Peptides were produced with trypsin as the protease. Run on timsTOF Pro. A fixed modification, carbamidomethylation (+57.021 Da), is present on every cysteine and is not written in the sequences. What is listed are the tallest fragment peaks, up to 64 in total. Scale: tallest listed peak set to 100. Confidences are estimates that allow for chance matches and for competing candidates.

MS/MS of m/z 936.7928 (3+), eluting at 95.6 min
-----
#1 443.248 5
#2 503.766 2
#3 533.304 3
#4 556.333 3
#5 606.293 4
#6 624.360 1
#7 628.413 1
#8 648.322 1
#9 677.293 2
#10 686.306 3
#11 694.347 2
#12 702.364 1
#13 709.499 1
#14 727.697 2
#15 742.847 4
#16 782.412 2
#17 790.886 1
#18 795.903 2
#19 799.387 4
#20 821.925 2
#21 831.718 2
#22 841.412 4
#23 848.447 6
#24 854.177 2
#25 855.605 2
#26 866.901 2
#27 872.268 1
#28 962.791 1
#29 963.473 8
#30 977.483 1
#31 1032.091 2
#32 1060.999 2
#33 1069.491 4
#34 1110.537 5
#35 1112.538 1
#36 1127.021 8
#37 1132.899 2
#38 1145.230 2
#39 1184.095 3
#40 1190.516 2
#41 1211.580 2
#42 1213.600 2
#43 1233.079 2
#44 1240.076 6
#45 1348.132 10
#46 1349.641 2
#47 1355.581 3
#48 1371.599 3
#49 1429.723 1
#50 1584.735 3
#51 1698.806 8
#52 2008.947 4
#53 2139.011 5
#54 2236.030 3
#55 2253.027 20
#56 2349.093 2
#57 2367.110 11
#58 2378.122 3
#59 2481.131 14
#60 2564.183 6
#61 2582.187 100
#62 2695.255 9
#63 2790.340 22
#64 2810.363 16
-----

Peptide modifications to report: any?
No, there is none to report.

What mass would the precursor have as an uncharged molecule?
Neutral mass: 2807.357 Da; formula: (m/z − 1.00728) × 3.

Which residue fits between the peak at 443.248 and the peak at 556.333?
That is a gap of 113.085, so it matches leucine or isoleucine (L/I) (residue mass 113.084).

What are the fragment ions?
533.304 y4 | 848.447 y7 | 963.473 y8 | 1110.537 y9 | 1211.580 y10 | 606.293 y10 2+ | 2008.947 y17 | 1069.491 y18 2+ | 2253.027 y19 | 1127.021 y19 2+ | 2481.131 y21 | 2582.187 y22 | 2695.255 y23 | 1348.132 y23 2+ | 443.248 b4 | 556.333 b5 | 1371.599 b12 | 686.306 b12 2+ | 742.847 b13 2+ | 799.387 b14 2+ | 1698.806 b15 | 1060.999 y18-NH3 2+ | 2236.030 y19-NH3 | 2349.093 y20-NH3 | 2564.183 y22-H2O | 677.293 b12-H2O 2+

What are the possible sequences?
ILTDLDEDDHFGLITFDSEVSLWK (very strong)

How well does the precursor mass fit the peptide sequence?
Calculated m/z 936.7920 implies an error of +0.9 ppm.

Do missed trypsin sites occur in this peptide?
There are none.